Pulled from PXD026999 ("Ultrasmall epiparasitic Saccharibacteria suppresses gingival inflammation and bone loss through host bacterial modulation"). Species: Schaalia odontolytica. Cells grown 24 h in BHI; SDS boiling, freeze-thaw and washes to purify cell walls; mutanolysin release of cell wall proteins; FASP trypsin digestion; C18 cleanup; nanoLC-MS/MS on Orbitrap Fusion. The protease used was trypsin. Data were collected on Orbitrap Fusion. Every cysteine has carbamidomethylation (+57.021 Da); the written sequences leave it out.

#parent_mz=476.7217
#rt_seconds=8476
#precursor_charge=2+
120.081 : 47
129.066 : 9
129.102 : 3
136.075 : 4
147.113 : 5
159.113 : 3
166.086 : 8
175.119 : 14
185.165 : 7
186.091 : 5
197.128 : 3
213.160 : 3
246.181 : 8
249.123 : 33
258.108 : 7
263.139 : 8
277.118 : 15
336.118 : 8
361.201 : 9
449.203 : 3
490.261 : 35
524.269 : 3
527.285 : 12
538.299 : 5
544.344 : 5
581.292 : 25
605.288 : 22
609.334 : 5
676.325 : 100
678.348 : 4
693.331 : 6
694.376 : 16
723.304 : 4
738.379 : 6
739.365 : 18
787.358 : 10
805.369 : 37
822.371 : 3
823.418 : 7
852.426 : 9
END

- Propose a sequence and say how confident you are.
  1. FEADSLDR [99%]

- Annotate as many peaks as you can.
  120.08: Imm-F
175.12: y1
249.12: a2
277.12: b2
490.26: y4
605.29: y5
676.33: y6
787.36: y7-H2O
805.37: y7

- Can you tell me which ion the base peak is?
  The ion at m/z 676.325 is y6, corresponding to the last 6 residues (ADSLDR), charge 1+.

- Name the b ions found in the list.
  b2.

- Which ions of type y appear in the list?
  y1, y4, y5, y6 and y7.

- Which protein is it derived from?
  Multifunctional fusion protein (cpfC, A0A2X0U2G9), residues 691 to 698; the same sequence is also encoded elsewhere (other genes: 1).